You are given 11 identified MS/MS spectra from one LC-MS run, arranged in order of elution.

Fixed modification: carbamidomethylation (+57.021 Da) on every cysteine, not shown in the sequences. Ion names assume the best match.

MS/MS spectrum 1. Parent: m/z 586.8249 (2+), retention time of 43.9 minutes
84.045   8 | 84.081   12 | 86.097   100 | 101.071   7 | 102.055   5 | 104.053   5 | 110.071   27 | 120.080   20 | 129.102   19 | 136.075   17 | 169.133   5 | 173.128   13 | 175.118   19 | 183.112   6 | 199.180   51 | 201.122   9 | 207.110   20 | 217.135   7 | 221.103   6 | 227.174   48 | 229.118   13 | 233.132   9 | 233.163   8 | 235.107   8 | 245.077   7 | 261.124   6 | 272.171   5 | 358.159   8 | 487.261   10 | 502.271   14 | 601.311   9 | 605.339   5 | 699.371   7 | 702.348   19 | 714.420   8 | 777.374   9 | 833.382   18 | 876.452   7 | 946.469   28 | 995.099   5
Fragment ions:
  175.12 y1 +R
  487.26 y5
  702.35 y7 +TN
  833.38 y8 +M
  946.47 y9 +L
  227.17 b2 +IL
  199.18 a2
  86.10 L/I immonium
  104.05 M immonium
Candidate peptides:
#1 ILLMTNGPSAR | confident

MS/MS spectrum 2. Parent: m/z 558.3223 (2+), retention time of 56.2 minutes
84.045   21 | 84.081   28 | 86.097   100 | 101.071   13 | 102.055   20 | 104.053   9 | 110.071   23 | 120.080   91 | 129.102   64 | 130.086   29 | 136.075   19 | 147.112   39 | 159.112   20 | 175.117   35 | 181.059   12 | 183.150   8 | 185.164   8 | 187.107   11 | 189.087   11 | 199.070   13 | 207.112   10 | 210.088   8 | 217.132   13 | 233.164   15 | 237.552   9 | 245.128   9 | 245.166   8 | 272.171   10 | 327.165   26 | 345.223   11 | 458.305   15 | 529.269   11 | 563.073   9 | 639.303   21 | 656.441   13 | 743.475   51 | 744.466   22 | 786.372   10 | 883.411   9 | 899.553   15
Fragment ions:
  175.12 y1 +R
  345.22 y3 +GL
  458.31 y4 +I
  656.44 y6 +VV
  743.48 y7 +S
  899.55 y9 +GV
  199.07 b2-18
  102.06 a1
  189.09 a2
  84.05 E-18 immonium
  86.10 L/I immonium
Candidate peptides:
#1 ESGVSVVIGLR | confident

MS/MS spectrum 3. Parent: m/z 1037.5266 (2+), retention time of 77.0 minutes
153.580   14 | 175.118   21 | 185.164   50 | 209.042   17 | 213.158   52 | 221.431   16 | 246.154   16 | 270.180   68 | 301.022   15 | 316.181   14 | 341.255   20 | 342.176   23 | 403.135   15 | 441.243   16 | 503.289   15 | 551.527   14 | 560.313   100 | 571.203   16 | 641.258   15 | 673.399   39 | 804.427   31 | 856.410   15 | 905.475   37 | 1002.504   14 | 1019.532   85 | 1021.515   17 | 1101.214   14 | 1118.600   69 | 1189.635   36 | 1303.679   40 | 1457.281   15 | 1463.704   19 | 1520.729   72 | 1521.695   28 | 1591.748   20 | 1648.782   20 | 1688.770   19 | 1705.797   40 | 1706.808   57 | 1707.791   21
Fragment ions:
  175.12 y1 +R
  246.15 y2 +A
  503.29 y5 +SGL
  560.31 y6 +G
  673.40 y7 +I
  804.43 y8 +M
  905.48 y9 +T
  1019.53 y10 +N
  1118.60 y11 +V
  1189.64 y12 +A
  1303.68 y13 +N
  1463.70 y14 +C
  1520.73 y15 +G
  1591.75 y16 +A
  1648.78 y17 +G
  1705.80 y18 +G
  213.16 b2 +VI
  270.18 b3 +G
  1002.50 y10-17
  1688.77 y18-17
  185.16 a2
  403.14 int(AGCN)
  1706.81 y18 isotope
Candidate peptides:
#1 VIGVGGAGCNAVNTMIGSGLAR | confident

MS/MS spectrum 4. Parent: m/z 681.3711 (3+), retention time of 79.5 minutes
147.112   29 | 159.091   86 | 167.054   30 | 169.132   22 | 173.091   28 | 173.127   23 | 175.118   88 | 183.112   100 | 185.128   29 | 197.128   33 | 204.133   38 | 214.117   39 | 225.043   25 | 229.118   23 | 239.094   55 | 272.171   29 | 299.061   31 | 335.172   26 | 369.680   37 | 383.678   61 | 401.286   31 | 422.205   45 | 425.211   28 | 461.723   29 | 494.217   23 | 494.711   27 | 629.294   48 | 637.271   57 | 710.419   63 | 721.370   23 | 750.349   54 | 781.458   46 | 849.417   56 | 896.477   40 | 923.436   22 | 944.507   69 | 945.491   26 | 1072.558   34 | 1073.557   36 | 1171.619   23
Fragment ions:
  175.12 y1 +R
  401.29 y3 +IL
  710.42 y6 +PPD
  781.46 y7 +A
  896.48 y8 +D
  637.27 b6
  750.35 b7 +I
  849.42 b8 +V
  425.21 b8^2
  944.51 b9-18
  945.49 b9-17
Candidate peptides:
#1 HQEGNAIVLAIDAPPDILR | probable

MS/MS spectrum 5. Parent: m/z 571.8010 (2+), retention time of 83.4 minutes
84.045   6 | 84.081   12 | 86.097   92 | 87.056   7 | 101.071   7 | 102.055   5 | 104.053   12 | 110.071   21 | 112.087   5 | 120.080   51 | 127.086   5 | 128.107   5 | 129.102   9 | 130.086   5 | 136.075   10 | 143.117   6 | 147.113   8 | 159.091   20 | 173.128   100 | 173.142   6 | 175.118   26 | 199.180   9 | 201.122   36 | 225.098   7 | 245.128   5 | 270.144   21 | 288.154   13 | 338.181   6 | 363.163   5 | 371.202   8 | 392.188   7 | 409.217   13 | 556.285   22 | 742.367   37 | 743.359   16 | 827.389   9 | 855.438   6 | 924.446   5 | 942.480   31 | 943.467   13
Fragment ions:
  175.12 y1 +R
  338.18 y2 +Y
  409.22 y3 +A
  556.29 y4 +F
  742.37 y5 +W
  855.44 y6 +L
  942.48 y7 +S
  201.12 b2 +SL
  288.15 b3 +S
  392.19 y3-17
  270.14 b3-18
  173.13 a2
  86.10 L/I immonium
  112.09 R-17 immonium
  120.08 F immonium
  136.08 Y immonium
  159.09 W immonium
Candidate peptides:
#1 SLSLWFAYR | confident

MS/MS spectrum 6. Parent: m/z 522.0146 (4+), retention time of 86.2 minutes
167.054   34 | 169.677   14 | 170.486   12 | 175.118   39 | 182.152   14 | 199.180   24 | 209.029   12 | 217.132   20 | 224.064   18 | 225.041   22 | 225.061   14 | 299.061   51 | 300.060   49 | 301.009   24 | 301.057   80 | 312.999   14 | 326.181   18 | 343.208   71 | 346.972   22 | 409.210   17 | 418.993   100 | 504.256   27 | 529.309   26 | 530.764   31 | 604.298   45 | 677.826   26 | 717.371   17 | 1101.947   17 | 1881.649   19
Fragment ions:
  175.12 y1 +R
  343.21 y3 +PA
  529.31 y5 +SV
  504.26 b8^2
  604.30 b10^2 +AE
  677.83 b11^2 +F
  326.18 y3-17
  530.76 b9-18^2
  217.13 a2
Candidate peptides:
#1 FPFLDHHLAEFAMSVPAR | probable

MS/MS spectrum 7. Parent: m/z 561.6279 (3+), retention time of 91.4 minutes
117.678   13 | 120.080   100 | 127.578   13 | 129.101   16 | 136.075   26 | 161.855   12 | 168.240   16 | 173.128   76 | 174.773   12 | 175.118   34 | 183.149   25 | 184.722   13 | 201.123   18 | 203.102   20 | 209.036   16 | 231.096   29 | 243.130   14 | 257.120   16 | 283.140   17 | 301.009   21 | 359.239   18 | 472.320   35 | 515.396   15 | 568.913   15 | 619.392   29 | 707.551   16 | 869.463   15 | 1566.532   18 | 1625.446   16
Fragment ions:
  175.12 y1 +R
  359.24 y3 +LA
  472.32 y4 +I
  619.39 y5 +F
  201.12 b2 +SL
  173.13 a2
  203.10 int(TE-28)
  231.10 int(TE)
  120.08 F immonium
  136.08 Y immonium
Candidate peptides:
#1 SLTEYDVQQFILAR | probable

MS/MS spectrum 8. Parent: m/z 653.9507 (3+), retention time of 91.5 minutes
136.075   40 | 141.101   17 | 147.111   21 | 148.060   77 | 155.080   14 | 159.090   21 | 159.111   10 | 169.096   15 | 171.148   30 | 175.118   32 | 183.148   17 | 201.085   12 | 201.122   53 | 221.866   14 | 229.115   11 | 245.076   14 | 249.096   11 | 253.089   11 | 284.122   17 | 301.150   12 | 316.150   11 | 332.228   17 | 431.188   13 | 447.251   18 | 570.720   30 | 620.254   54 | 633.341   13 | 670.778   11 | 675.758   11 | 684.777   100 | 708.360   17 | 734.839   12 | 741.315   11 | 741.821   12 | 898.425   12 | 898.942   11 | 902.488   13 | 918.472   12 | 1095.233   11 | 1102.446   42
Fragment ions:
  148.06 y1 +E
  316.15 y3 +PA
  229.12 b2 +DL
  1102.45 b9
  620.25 b10^2 +H
  684.78 b11^2 +E
  741.32 b12^2 +I
  201.09 y2-18
  201.12 a2
  141.10 int(PA-28)
  169.10 int(PA)
  245.08 int(DE)
  136.08 Y immonium
  741.82 b12^2 isotope
Candidate peptides:
#1 DLDEMHDFVHEIYPAE | probable

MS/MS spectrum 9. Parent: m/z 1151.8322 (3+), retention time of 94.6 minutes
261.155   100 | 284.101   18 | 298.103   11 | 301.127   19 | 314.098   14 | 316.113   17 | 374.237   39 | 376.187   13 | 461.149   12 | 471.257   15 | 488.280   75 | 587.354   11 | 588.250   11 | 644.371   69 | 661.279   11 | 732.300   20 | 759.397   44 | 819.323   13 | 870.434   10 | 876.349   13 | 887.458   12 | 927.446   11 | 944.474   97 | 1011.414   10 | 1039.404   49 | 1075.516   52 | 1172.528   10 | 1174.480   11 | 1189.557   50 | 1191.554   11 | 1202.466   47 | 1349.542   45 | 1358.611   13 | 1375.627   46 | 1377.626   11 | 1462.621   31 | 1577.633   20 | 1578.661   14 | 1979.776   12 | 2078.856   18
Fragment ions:
  261.16 y3 +GGK
  374.24 y4 +L
  488.28 y5 +N
  587.35 y6 +V
  644.37 y7 +G
  759.40 y8 +D
  887.46 y9 +Q
  944.47 y10 +G
  1075.52 y11 +M
  1189.56 y12 +N
  1375.63 y13 +W
  732.30 b6
  819.32 b7 +S
  876.35 b8 +G
  1039.40 b9 +Y
  1202.47 b10 +Y
  1349.54 b11 +F
  1462.62 b12 +I
  1577.63 b13 +D
  1979.78 b17
  2078.86 b18 +V
  471.26 y5-17
  870.43 y9-17
  927.45 y10-17
  1172.53 y12-17
  1358.61 y13-17
  1011.41 a9
  1174.48 a10
  298.10 int(EEG-18)
  301.13 int(WN)
  316.11 int(EEG)
  376.19 int(FID)
  461.15 int(DSEE)
Candidate peptides:
#1 YDQTSHSGYYFIDSEEGVWNMGQDGVNLGGK | confident

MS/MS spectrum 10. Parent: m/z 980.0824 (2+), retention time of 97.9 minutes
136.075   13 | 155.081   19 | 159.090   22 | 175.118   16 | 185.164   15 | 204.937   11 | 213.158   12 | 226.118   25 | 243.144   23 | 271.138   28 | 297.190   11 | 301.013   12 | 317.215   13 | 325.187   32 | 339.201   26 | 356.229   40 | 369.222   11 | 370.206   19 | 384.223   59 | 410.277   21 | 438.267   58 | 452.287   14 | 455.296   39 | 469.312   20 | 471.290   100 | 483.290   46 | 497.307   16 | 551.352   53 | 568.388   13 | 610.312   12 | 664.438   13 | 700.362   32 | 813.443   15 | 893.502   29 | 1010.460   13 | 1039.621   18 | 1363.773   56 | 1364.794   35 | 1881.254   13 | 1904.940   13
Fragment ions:
  317.22 y3 +IGK
  471.29 y5 +PG
  700.36 y8 +GGD
  813.44 y9 +I
  1039.62 y11 +IL
  1363.77 y15
  213.16 b2 +VL
  384.22 b5 +GGG
  483.29 b6 +V
  356.23 y4-18
  185.16 a2
  455.30 a6
  226.12 int(PGA)
  271.14 int(GGGV)
  325.19 int(PGAV)
  339.20 int(IPGA)
  438.27 int(PGAVI)
  551.35 int(PGAVIL)
Candidate peptides:
#1 VLGGGVIPGAVILIGGDPGIGK | probable

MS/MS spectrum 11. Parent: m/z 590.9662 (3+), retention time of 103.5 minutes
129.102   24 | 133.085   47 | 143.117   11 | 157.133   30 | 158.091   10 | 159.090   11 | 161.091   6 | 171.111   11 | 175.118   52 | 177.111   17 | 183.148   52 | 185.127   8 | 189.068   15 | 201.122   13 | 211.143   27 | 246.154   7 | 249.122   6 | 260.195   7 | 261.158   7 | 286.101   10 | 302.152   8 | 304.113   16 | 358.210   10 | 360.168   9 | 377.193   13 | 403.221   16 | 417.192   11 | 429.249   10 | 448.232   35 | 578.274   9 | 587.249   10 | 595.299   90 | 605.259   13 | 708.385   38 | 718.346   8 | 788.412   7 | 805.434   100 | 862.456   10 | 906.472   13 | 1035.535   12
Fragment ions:
  175.12 y1 +R
  246.15 y2 +A
  377.19 y3 +M
  448.23 y4 +A
  595.30 y5 +F
  708.39 y6 +L
  805.43 y7 +P
  403.22 y7^2
  906.47 y8 +T
  189.07 b2 +MG
  302.15 b3 +I
  605.26 b6 +STD
  718.35 b7 +L
  158.09 y1-17
  360.17 y3-17
  578.27 y5-17
  788.41 y7-17
  1035.54 y9-18
  587.25 b6-18
  143.12 int(GI-28)
  171.11 int(GI)
  183.15 int(PL-28)
  201.12 int(IS)
  211.14 int(PL)
  249.12 int(FT)
  261.16 int(LF)
  286.10 int(STD-18)
  304.11 int(STD)
  358.21 int(PLF)
  429.25 int(PLFA)
Candidate peptides:
#1 MGISTDLFTPLFAMAR | confident

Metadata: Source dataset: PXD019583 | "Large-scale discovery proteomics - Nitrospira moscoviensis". The sample under study is from Nitrospira moscoviensis. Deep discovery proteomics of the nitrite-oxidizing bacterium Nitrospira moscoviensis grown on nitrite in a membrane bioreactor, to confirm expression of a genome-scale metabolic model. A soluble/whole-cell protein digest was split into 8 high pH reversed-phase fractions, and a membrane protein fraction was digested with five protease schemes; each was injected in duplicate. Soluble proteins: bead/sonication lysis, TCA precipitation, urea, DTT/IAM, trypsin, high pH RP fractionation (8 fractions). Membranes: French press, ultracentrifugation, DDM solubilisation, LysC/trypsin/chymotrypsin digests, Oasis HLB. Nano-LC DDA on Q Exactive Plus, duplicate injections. enzyme=trypsin.